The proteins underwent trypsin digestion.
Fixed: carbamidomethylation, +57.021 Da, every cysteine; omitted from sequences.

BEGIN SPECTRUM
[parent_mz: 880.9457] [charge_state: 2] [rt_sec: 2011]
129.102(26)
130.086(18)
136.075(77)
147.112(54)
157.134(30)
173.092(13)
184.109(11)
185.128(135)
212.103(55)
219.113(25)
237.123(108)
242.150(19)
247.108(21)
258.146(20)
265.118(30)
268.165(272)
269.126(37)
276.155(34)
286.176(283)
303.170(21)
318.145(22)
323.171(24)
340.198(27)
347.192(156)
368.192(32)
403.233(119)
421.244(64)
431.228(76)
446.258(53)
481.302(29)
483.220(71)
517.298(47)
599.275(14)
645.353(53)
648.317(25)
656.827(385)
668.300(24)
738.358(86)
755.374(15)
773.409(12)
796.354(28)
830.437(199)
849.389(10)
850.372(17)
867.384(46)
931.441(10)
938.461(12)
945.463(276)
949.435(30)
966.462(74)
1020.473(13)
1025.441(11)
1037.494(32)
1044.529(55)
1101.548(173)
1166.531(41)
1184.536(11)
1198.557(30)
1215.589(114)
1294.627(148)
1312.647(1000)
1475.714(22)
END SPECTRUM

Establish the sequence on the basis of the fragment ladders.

The precursor, m/z 880.9457 with charge state 2+, has neutral mass 1759.877 Da.

We read the y series from the C-terminus, starting from water plus a proton (19.018):
y1 147.112: +128.094 = K
y2 276.155: +129.043 = E
y3 347.192: +71.037 = A
y4 446.258: +99.066 = V
y5 517.298: +71.040 = A
y6 645.353: +128.055 = Q
y7 773.409: +128.056 = Q
y8 830.437: +57.028 = G
y9 945.463: +115.026 = D
y10 1044.529: +99.066 = V
y11 1101.548: +57.019 = G
y12 1215.589: +114.041 = N
y13 1312.647: +97.058 = P
y14 1475.714: +163.067 = Y
MH+ exceeds the last y ion by 285.17, corresponding to a gap (residues unknown)

b series from the N-terminal end, starting value H+ (1.007):
b2 185.128: +184.121 = a mass that would fit A + L/I
b3 286.176: +101.048 = T
b 931.441: +645.265 = a gap (residues unknown)

What the steps support is (184.121 Da)TYPNGVDGQQAVAEK; they leave the rest open.

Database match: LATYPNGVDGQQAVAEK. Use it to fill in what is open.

184.121 Da is LA, whose residues add up to 184.121.
Its calculated mass is 1759.874 Da, and the precursor gives 1759.877.

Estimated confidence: 99%
Assigned peaks: 147.112 (y1 +K) | 276.155 (y2 +E) | 347.192 (y3 +A) | 446.258 (y4 +V) | 517.298 (y5 +A) | 645.353 (y6 +Q) | 773.409 (y7 +Q) | 830.437 (y8 +G) | 945.463 (y9 +D) | 1044.529 (y10 +V) | 1101.548 (y11 +G) | 1215.589 (y12 +N) | 1312.647 (y13 +P) | 656.827 (y13^2+) | 1475.714 (y14 +Y) | 738.358 (y14^2+) | 185.128 (b2 +LA) | 286.176 (b3 +T) | 931.441 (b9) | 129.102 (y1-H2O) | 130.086 (y1-NH3) | 258.146 (y2-H2O) | 1198.557 (y12-NH3) | 1294.627 (y13-H2O) | 648.317 (y13-NH3^2+) | 268.165 (b3-H2O) | 431.228 (b4-H2O) | 157.134 (a2) | 173.092 (internal AT) | 184.109 (internal PN-CO) | 212.103 (internal PN) | 237.123 (internal TY-CO) | 242.150 (internal AVA) | 247.108 (internal TY-H2O) | 265.118 (internal TY) | 269.126 (internal PNG) | 368.192 (internal PNGV) | 483.220 (internal PNGVD) | 136.075 (immonium Y)